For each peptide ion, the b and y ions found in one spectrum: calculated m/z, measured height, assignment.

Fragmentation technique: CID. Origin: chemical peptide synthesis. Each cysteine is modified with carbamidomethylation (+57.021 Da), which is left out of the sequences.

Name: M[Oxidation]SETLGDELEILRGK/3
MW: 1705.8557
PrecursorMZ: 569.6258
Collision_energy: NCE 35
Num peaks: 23
204.134 2 y(2)
235.075 16 b(2)
293.705 3 y(5) 2+
358.227 5 y(6) 2+
360.235 6 y(3)
364.117 9 b(3)
414.769 9 y(7) 2+
465.165 5 b(4)
473.319 11 y(4)
479.290 20 y(8) 2+
536.803 11 y(9) 2+
565.314 2 y(10) 2+
586.404 16 y(5)
621.856 42 y(11) 2+
635.271 3 b(6)
672.380 100 y(12) 2+
715.446 16 y(6)
736.901 86 y(13) 2+
750.297 3 b(7)
752.372 2 b(13) 2+
780.882 50 b(14) 2+
828.530 3 y(7)
879.340 5 b(8)

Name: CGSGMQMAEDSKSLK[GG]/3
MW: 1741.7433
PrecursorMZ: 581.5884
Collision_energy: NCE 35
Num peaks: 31
218.059 11 b(2)
261.156 92 y(1)
295.187 1 y(4) 2+
305.091 10 b(3)
338.703 17 y(5) 2+
362.113 5 b(4)
374.240 29 y(2)
396.217 11 y(6) 2+
461.272 45 y(3)
493.153 15 b(5)
496.256 31 y(8) 2+
561.777 40 y(9) 2+
589.367 17 y(4)
621.212 84 b(6)
625.806 14 y(10) 2+
641.747 13 b(12) 2+
676.399 81 y(5)
685.263 25 b(13) 2+
691.326 13 y(11) 2+
719.837 33 y(12) 2+
741.805 43 b(14) 2+
752.252 59 b(7)
763.353 42 y(13) 2+
791.426 100 y(6)
823.290 25 b(8)
920.468 73 y(7)
952.332 9 b(9)
991.505 30 y(8)
1067.359 8 b(10)
1122.546 4 y(9)
1154.391 6 b(11)

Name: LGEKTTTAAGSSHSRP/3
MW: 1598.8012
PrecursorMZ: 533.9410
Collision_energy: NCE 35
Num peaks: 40
171.113 3 b(2)
248.635 15 y(4) 2+
272.172 6 y(2)
292.151 12 y(5) 2+
300.155 8 b(3)
315.676 3 b(6) 2+
335.667 10 y(6) 2+
359.204 29 y(3)
364.178 26 y(7) 2+
366.200 1 b(7) 2+
399.696 29 y(8) 2+
428.250 20 b(4)
435.215 11 y(9) 2+
437.237 10 b(9) 2+
465.748 11 b(10) 2+
485.739 13 y(10) 2+
496.263 100 y(4)
509.264 4 b(11) 2+
529.298 3 b(5)
552.780 1 b(12) 2+
583.295 35 y(5)
586.786 26 y(12) 2+
621.310 12 b(13) 2+
630.346 6 b(6)
650.834 22 y(13) 2+
664.826 3 b(14) 2+
670.327 23 y(6)
715.355 8 y(14) 2+
727.348 48 y(7)
731.393 9 b(7)
742.876 24 b(15) 2+
743.866 18 y(15) 2+
798.385 22 y(8)
802.430 25 b(8)
869.422 6 y(9)
873.468 12 b(9)
930.489 8 b(10)
970.470 1 y(10)
1017.521 4 b(11)
1104.553 2 b(12)

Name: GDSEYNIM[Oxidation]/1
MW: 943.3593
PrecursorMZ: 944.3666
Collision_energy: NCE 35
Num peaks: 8
389.130 1 b(4)
393.180 8 y(3)
552.194 1 b(5)
556.244 11 y(4)
666.237 12 b(6)
685.286 3 y(5)
772.318 5 y(6)
779.321 100 b(7)

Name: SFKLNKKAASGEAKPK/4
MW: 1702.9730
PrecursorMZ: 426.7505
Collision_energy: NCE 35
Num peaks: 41
147.113 2 y(1)
222.152 42 y(4) 2+
235.108 8 b(2)
244.166 27 y(2)
306.524 4 b(8) 3+
315.184 7 y(6) 2+
330.203 17 b(9) 3+
358.701 11 y(7) 2+
359.716 3 b(6) 2+
363.203 3 b(3)
372.261 15 y(3)
378.221 6 b(11) 3+
394.219 9 y(8) 2+
410.238 7 y(12) 3+
429.738 2 y(9) 2+
443.298 31 y(4)
444.914 4 b(13) 3+
447.933 21 y(13) 3+
459.282 5 b(8) 2+
476.287 8 b(4)
487.612 3 b(14) 3+
490.631 100 y(14) 3+
493.785 17 y(10) 2+
494.801 11 b(9) 2+
519.963 18 b(15) 3+
538.317 12 b(10) 2+
539.654 14 y(15) 3+
557.833 4 y(11) 2+
566.827 23 b(11) 2+
572.340 5 y(5)
590.330 5 b(5)
614.854 5 y(12) 2+
629.362 6 y(6)
631.349 45 b(12) 2+
666.867 8 b(13) 2+
671.396 8 y(13) 2+
716.394 6 y(7)
718.425 11 b(6)
730.915 10 b(14) 2+
787.431 2 y(8)
858.468 2 y(9)

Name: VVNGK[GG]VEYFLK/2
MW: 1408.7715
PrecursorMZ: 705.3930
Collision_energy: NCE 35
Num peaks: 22
260.197 5 y(2)
313.187 5 b(3)
370.208 1 b(4)
399.723 1 y(6) 2+
407.265 14 y(3)
520.792 5 y(7) 2+
549.303 15 y(8) 2+
570.329 26 y(4)
606.325 100 y(9) 2+
612.346 12 b(5)
632.340 2 b(10) 2+
655.859 15 y(10) 2+
699.371 9 y(5)
711.415 2 b(6)
798.440 42 y(6)
840.457 11 b(7)
1003.521 8 b(8)
1040.578 7 y(7)
1097.599 25 y(8)
1150.589 7 b(9)
1211.642 26 y(9)
1263.673 12 b(10)

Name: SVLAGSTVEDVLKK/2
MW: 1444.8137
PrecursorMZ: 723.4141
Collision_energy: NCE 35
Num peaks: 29
275.208 3 y(2)
300.192 12 b(3)
371.229 5 b(4)
388.292 4 y(3)
415.753 1 y(7) 2+
428.250 2 b(5)
466.277 2 y(8) 2+
487.360 13 y(4)
509.793 2 y(9) 2+
515.282 2 b(6)
538.303 13 y(10) 2+
573.822 34 y(11) 2+
602.387 11 y(5)
616.330 2 b(7)
630.364 100 y(12) 2+
650.361 3 b(13) 2+
679.898 11 y(13) 2+
731.430 10 y(6)
830.498 16 y(7)
844.441 2 b(9)
931.546 19 y(8)
959.468 4 b(10)
1018.578 18 y(9)
1058.536 5 b(11)
1075.599 55 y(10)
1146.636 31 y(11)
1171.620 3 b(12)
1259.721 10 y(12)
1299.715 4 b(13)

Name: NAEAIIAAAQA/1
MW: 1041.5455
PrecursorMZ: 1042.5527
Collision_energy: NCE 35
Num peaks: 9
386.167 1 b(4)
499.251 4 b(5)
544.309 2 y(6)
612.335 10 b(6)
657.393 1 y(7)
683.372 9 b(7)
754.409 36 b(8)
825.446 100 b(9)
953.505 62 b(10)

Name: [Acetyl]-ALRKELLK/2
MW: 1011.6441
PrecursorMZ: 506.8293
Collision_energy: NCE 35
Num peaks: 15
147.113 5 y(1)
227.139 3 b(2)
260.197 8 y(2)
320.692 4 b(5) 2+
373.281 15 y(3)
377.235 18 b(6) 2+
383.240 7 b(3)
393.763 1 y(6) 2+
433.777 16 b(7) 2+
450.305 11 y(7) 2+
511.335 7 b(4)
630.419 5 y(5)
640.378 34 b(5)
753.462 35 b(6)
866.546 100 b(7)

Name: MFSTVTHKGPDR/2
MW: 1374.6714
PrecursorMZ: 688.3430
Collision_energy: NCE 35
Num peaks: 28
279.116 10 b(2)
290.146 2 y(2)
355.191 3 y(6) 2+
366.148 5 b(3)
387.199 9 y(3)
405.714 4 y(7) 2+
444.220 90 y(4)
455.249 6 y(8) 2+
467.196 3 b(4)
505.773 10 y(9) 2+
543.774 1 b(10) 2+
549.289 36 y(10) 2+
566.264 4 b(5)
572.315 44 y(5)
601.287 3 b(11) 2+
622.823 28 y(11) 2+
667.312 4 b(6)
709.374 47 y(6)
804.371 16 b(7)
810.422 100 y(7)
909.490 24 y(8)
932.466 55 b(8)
989.487 8 b(9)
1010.538 14 y(9)
1086.540 4 b(10)
1097.570 30 y(10)
1201.567 43 b(11)
1244.638 3 y(11)

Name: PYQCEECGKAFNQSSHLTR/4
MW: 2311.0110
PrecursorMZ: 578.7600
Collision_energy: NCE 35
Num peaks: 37
234.129 3 y(6) 3+
261.123 10 b(2)
263.658 5 y(4) 2+
276.167 4 y(2)
307.174 2 y(5) 2+
350.690 2 y(6) 2+
389.182 16 b(3)
430.230 1 y(11) 3+
449.237 3 y(12) 3+
471.741 5 y(8) 2+
502.581 20 y(13) 3+
526.310 14 y(4)
545.275 15 y(9) 2+
549.213 6 b(4)
588.609 5 y(15) 3+
612.245 3 b(10) 2+
613.342 15 y(5)
641.930 62 b(16) 3+
644.841 3 y(11) 2+
673.352 40 y(12) 2+
679.625 100 b(17) 3+
684.639 36 y(17) 3+
685.779 24 b(11) 2+
700.374 14 y(6)
713.307 2 b(18) 3+
738.993 43 y(18) 3+
742.800 5 b(12) 2+
753.368 14 y(13) 2+
806.830 3 b(13) 2+
807.298 9 b(6)
817.889 10 y(14) 2+
828.432 3 y(7)
882.410 10 y(15) 2+
942.475 10 y(8)
962.391 17 b(16) 2+
967.328 1 b(7)
1024.350 1 b(8)